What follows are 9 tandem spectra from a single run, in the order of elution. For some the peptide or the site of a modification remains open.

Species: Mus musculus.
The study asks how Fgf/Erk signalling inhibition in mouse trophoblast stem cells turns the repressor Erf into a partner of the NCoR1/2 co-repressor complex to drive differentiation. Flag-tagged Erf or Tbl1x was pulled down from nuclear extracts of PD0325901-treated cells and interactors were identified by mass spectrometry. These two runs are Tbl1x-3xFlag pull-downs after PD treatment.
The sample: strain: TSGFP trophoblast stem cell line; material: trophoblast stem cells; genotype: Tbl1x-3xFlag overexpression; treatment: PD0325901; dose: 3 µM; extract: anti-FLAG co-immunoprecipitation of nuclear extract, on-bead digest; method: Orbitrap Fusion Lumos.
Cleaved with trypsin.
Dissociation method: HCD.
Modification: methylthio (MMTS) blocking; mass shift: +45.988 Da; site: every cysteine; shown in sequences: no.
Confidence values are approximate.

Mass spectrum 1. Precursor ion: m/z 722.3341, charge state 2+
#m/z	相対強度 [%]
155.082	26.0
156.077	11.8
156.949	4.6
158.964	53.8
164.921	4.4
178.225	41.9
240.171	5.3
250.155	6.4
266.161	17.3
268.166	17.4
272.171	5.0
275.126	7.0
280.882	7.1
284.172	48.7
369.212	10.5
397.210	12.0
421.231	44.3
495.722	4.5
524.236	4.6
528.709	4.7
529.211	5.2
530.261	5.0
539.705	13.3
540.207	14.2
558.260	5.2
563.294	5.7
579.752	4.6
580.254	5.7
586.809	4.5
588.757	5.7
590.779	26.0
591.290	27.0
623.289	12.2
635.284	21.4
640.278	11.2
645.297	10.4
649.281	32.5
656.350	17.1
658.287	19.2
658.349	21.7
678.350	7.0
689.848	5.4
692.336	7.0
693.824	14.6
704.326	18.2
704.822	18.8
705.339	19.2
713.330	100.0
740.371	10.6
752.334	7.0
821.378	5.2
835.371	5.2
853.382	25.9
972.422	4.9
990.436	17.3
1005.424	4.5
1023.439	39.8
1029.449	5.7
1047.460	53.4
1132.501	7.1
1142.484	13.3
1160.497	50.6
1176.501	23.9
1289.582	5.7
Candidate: GPLEGHTESDHHK
P(correct): 99%
Precursor error: -0.1 ppm; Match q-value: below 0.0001; Protein: Protein Jumonji (Jarid2, Q62315); Protein positions: 733-745; Residues the ladder does not order: S9-D10
Marked peaks:
* 713.330 = p-H2O^2
* 1047.460 = y9
* 1160.497 = b11
* 284.172 = y2
* 421.231 = y3
* 1023.439 = b10
* 649.281 = b12^2
* 591.290 = b6
* 155.082 = b2
* 853.382 = y7
* 1176.501 = y10
* 268.166 = b3
* 990.436 = y8
* 266.161 = y2-H2O
* 693.824 = y12^2
* 1142.484 = b11-H2O
* 623.289 = y5
* 397.210 = b4
* 640.278 = b12-H2O^2
* 369.212 = a4
* 645.297 = y11^2
* 1132.501 = a11
* 752.334 = y6
* 275.126 = int HH
* 692.336 = b7
* 250.155 = b3-H2O
* 1289.582 = y11
* 580.254 = y10-H2O^2 iso1
* 588.757 = y10^2
* 563.294 = a6
* 1029.449 = y9-H2O
* 240.171 = a3
* 821.378 = b8
* 835.371 = y7-H2O
* 972.422 = y8-H2O
* 579.752 = y10-H2O^2
* 524.236 = y9^2
* 495.722 = y8^2
* 1005.424 = b10-H2O

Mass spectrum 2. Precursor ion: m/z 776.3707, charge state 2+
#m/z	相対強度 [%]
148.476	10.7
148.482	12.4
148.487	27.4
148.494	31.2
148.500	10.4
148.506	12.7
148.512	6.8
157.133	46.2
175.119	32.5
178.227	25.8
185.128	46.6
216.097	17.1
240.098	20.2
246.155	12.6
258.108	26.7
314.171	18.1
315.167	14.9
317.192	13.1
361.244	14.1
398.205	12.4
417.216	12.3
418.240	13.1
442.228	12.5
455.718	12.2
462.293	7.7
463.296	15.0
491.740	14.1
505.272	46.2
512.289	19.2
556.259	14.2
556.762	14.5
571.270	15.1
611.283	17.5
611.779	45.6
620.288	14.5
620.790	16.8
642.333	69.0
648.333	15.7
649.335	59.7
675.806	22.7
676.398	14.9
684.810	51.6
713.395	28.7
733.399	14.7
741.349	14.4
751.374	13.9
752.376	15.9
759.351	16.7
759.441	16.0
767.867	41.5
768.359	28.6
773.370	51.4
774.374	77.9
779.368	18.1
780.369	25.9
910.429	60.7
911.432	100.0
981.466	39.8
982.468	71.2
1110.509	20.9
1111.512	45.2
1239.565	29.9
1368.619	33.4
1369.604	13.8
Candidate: ALEQEAHMHSTAAR
P(correct): 99%
Precursor error: +0.6 ppm; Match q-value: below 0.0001; Protein: Nuclear receptor co-repressor 1 (Ncor1, Q3UV08); Protein positions: 623-636; Residues the ladder does not order: A1-L2
Marked peaks:
* 642.333 = y6
* 910.429 = y8
* 773.370 = y7
* 185.128 = b2
* 505.272 = y5
* 157.133 = a2
* 981.466 = y9
* 175.119 = y1
* 1110.509 = y10
* 779.368 = b7
* 314.171 = b3
* 571.270 = b5
* 751.374 = a7
* 418.240 = y4
* 317.192 = y3
* 246.155 = y2
* 442.228 = b4
* 455.718 = y8^2

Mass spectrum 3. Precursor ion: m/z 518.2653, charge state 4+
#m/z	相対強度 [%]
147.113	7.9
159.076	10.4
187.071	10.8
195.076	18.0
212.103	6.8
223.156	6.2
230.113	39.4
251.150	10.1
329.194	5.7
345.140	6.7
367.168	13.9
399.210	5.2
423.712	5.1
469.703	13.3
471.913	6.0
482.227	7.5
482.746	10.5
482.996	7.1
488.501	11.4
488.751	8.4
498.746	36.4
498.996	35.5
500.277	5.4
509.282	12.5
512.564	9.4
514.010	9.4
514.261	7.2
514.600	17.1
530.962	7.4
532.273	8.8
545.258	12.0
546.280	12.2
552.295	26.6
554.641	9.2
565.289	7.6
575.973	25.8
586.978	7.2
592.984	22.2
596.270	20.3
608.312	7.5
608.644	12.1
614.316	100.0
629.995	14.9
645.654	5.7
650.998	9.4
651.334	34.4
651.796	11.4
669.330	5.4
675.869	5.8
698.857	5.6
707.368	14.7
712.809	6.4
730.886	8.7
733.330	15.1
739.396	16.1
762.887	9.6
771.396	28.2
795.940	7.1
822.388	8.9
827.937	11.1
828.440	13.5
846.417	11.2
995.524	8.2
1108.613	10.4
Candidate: TQDALQQRPSVLHNTSM[Oxidation]K
P(correct): 99%
Precursor error: -0.1 ppm; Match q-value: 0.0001; Protein: Nuclear receptor corepressor 2 (Ncor2, Q9WU42); Protein positions: 1822-1839; Residues the ladder does not order: T1-Q2, Q7-R8, P9-V11, T15-M17
Marked peaks:
* 614.316 = y16^3
* 230.113 = b2
* 771.396 = y13^2
* 552.295 = y14^3
* 575.973 = y15^3
* 596.270 = y5
* 514.600 = y13^3
* 739.396 = y13-CH4SO^2
* 733.330 = y6
* 707.368 = y12^2
* 367.168 = y6^2
* 828.440 = y14^2 iso1
* 846.417 = y7
* 827.937 = y14^2
* 187.071 = int DA
* 159.076 = int DA-CO
* 251.150 = int LH
* 762.887 = y13-NH3^2
* 514.010 = p-NH3^4
* 532.273 = y5-CH4SO
* 147.113 = y1
* 565.289 = y10^2
* 482.227 = y4
* 514.261 = p-NH3^4 iso1
* 795.940 = y14-CH4SO^2
* 212.103 = b2-H2O
* 345.140 = b3
* 223.156 = int LH-CO
* 471.913 = y12^3
* 698.857 = y12-NH3^2
* 669.330 = y6-CH4SO
* 423.712 = y7^2

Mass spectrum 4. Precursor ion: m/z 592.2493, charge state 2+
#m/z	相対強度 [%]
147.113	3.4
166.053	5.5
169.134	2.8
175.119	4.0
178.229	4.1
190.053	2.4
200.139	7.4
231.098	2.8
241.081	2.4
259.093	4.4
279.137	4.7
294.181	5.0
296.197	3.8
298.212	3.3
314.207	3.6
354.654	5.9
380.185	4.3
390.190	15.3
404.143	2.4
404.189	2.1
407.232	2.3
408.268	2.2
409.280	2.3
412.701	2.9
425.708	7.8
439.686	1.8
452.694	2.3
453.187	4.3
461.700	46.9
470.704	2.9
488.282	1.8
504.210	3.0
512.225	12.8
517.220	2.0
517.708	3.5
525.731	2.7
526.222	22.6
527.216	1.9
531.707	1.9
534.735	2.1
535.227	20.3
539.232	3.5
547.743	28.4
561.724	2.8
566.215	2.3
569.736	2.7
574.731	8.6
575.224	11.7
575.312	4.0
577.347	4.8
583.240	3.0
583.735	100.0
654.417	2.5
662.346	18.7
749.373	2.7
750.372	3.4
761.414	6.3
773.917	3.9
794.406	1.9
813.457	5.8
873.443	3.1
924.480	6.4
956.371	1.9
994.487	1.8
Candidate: unknown

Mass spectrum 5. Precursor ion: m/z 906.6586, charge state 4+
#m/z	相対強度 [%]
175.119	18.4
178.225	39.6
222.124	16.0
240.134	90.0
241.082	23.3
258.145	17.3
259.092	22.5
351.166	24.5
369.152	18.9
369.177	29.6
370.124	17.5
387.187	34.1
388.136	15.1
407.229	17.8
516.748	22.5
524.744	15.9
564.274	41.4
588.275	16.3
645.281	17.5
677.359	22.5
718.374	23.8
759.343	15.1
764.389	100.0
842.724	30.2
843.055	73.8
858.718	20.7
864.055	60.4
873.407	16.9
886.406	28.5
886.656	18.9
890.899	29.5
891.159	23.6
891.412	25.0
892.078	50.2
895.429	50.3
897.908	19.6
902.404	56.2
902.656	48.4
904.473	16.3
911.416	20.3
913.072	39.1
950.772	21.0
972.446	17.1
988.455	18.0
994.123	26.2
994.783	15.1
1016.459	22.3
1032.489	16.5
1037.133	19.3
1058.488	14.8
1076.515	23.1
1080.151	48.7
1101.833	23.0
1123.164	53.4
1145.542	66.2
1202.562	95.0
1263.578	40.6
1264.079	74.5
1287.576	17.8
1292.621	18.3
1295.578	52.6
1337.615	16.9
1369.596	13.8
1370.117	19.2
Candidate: EKEEEELFPESERPEM[Oxidation]LSEQEHMSISGSSAR
P(correct): 90%
Precursor error: +0.4 ppm; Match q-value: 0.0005; Protein: Poly(U)-binding-splicing factor PUF60 (Puf60, Q3UEB3); Protein positions: 423-453; Residues the ladder does not order: E1-K2, P9-E21, S26-A30
Marked peaks:
* 764.389 = y8
* 240.134 = b2-H2O
* 1264.079 = y23-CH4SO^2 iso1
* 864.055 = y23^3
* 902.404 = p-NH3^4
* 1295.578 = y23^2
* 895.429 = y9
* 902.656 = p-NH3^4 iso1
* 564.274 = y6
* 1263.578 = y23-CH4SO^2
* 913.072 = y24^3
* 387.187 = b3
* 369.177 = b3-H2O
* 516.748 = y10^2
* 677.359 = y7
* 1016.459 = b8-H2O
* 950.772 = y25^3
* 175.119 = y1
* 370.124 = int EEE-H2O
* 258.145 = b2
* 1032.489 = y10
* 388.136 = int EEE

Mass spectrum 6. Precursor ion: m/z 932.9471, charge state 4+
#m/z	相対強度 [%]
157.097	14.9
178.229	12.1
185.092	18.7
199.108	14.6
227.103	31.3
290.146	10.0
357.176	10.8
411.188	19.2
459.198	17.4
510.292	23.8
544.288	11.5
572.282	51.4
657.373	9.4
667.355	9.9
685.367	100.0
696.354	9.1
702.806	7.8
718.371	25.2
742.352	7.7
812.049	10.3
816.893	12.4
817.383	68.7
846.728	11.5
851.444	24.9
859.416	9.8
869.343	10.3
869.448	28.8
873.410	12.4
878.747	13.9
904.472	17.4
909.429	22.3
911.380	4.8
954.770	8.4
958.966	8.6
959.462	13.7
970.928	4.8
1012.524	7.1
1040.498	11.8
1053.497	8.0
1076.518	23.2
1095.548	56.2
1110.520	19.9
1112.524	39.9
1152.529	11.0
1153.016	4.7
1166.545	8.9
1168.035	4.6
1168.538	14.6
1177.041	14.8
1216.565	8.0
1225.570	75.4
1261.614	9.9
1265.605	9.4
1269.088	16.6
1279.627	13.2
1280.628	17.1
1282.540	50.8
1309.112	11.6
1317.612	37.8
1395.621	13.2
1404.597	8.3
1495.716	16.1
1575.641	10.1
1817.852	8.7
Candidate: SFSHLLPSPEPSPEGSYVGQHSQGLGGHYADSYLK
P(correct): 99%
Precursor error: +1.3 ppm; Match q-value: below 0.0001; Residues the ladder does not order: S1-H4, P7-S8, P9-E10, G15-S16, G19-Q20, S22-Q23, G24-L25, G27-H28, A30-D31, S32-K35
Marked peaks:
* 685.367 = b6
* 1225.570 = y23^2
* 817.383 = y23^3
* 1095.548 = b10
* 572.282 = b5
* 1112.524 = y21^2
* 1317.612 = y25^2
* 227.103 = int PE
* 869.448 = b8
* 851.444 = b8-H2O
* 510.292 = y4
* 909.429 = y17^2
* 1110.520 = y10
* 411.188 = int PSPE
* 185.092 = int PS
* 459.198 = b4
* 1280.628 = y12
* 1269.088 = y24^2
* 1495.716 = y14
* 157.097 = int VG
* 1177.041 = y22^2
* 199.108 = int PE-CO
* 1168.538 = y22-NH3^2
* 878.747 = y25^3
* 959.462 = y18^2 iso1
* 1279.627 = b12
* 816.893 = y15^2
* 1040.498 = y19^2
* 1309.112 = y25-NH3^2
* 544.288 = a5
* 1152.529 = b22-NH3^2
* 667.355 = b6-H2O
* 1261.614 = b12-H2O
* 859.416 = y7
* 657.373 = a6
* 696.354 = y6
* 1817.852 = y17
* 958.966 = y18^2
* 1053.497 = y9
* 1216.565 = b23-NH3^2
* 1168.035 = y22-H2O^2

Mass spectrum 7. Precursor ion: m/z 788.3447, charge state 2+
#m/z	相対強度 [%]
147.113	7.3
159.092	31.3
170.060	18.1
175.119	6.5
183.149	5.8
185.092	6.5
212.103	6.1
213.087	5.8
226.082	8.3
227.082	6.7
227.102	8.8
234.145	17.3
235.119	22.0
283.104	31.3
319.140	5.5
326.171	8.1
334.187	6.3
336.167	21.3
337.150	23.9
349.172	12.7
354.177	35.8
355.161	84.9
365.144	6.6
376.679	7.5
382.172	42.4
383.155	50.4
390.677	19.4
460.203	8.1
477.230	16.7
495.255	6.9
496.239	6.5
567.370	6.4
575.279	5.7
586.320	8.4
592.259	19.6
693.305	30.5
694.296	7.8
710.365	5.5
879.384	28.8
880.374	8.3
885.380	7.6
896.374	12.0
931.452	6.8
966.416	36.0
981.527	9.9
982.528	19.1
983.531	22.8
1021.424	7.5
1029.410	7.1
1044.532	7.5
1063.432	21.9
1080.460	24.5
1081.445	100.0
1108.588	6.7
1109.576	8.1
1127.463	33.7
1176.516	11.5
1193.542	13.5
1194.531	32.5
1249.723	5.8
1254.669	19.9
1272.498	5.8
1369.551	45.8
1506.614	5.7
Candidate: no confident match

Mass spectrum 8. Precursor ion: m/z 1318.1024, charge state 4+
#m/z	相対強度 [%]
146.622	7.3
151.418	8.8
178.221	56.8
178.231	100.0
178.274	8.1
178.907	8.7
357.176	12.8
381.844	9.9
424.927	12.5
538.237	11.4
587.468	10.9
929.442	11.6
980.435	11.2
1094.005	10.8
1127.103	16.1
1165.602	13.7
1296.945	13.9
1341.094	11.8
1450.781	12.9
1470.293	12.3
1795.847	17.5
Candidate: no peptide assigned

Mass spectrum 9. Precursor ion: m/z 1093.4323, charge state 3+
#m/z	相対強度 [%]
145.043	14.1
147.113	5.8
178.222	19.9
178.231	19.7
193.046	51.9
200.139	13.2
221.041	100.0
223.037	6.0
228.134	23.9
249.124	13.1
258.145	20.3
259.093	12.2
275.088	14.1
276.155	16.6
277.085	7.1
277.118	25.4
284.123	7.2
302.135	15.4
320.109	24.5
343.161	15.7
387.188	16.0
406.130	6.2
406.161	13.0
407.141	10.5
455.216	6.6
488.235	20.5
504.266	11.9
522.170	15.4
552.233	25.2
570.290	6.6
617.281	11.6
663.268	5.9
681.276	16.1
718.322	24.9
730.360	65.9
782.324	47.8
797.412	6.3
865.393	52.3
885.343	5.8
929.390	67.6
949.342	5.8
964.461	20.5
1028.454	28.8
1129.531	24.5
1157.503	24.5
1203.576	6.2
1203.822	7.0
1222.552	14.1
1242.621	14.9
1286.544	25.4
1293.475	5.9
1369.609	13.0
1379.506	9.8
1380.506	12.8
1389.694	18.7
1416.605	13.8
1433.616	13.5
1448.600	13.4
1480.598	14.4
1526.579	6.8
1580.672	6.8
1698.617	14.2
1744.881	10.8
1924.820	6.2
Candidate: CAVSDVEM[Oxidation]QEHYDEFFEEVFTEM[Oxidation]EEK
P(correct): 99%
Precursor error: -0.3 ppm; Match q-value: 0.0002; Protein: Splicing factor U2AF 35 kDa subunit (U2af1, Q9D883); Protein positions: 67-92; Residues the ladder does not order: C1-A2, V6-E14, M23-E24
Marked peaks:
* 221.041 = b2
* 929.390 = y7
* 865.393 = y7-CH4SO
* 193.046 = a2
* 782.324 = y6
* 1028.454 = y8
* 1286.544 = y10
* 277.118 = int EF
* 552.233 = y4
* 718.322 = y6-CH4SO
* 1157.503 = y9
* 320.109 = b3
* 488.235 = y4-CH4SO
* 964.461 = y8-CH4SO
* 258.145 = y2-H2O
* 276.155 = y2
* 681.276 = y5
* 387.188 = y3-H2O
* 302.135 = int VSD
* 522.170 = b5
* 1698.617 = b14
* 1222.552 = y10-CH4SO
* 1433.616 = y11
* 249.124 = int FT
* 1369.609 = y11-CH4SO
* 406.161 = int FEE
* 259.093 = int EE
* 617.281 = y5-CH4SO
* 407.141 = b4
* 284.123 = int VSD-H2O
* 277.085 = int EM[Oxidation]
* 1580.672 = y12
* 406.130 = int EM[Oxidation]E
* 663.268 = y5-H2O
* 147.113 = y1